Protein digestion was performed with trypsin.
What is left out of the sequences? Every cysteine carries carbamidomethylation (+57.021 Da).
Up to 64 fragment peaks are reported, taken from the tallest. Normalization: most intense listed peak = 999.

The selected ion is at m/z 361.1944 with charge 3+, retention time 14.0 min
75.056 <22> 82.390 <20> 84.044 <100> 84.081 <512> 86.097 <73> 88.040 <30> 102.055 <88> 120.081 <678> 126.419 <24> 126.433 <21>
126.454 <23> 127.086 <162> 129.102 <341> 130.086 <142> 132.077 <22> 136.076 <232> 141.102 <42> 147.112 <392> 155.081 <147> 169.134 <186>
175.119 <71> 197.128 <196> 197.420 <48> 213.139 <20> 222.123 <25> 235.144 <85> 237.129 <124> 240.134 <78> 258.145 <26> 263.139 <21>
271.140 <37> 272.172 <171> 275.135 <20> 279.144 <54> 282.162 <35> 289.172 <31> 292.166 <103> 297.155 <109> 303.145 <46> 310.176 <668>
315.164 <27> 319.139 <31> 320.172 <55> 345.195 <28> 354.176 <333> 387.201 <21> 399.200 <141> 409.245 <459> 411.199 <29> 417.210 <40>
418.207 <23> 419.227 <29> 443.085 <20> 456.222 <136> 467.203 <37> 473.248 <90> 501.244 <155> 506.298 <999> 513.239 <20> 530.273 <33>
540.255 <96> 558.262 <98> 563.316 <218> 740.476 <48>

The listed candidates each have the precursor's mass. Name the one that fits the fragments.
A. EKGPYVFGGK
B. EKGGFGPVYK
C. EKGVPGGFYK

Choice B (EKGGFGPVYK). Looking at matched b and y ions, we get 3 for A, 8 for B and 4 for C.

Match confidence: almost certain, 99%
Ion assignments: 147.11 [y1], 310.18 [y2], 409.25 [y3], 506.30 [y4], 563.32 [y5], 282.16 [y5(2+)], 258.15 [b2], 315.16 [b3], 129.10 [y1-H2O], 130.09 [y1-NH3], 292.17 [y2-H2O], 240.13 [b2-H2O], 297.16 [b3-H2O], 354.18 [b4-H2O], 501.24 [b5-H2O], 558.26 [b6-H2O], 102.06 [a1], 127.09 [int(GP-CO)], 155.08 [int(GP)], 169.13 [int(PV-CO)], 197.13 [int(PV)], 235.14 [int(VY-CO)], 263.14 [int(VY)], 319.14 [int(GGFG)], 417.21 [int(GPVY)], 84.04 [immonium E-H2O], 84.08 [immonium K-NH3], 120.08 [immonium F], 136.08 [immonium Y]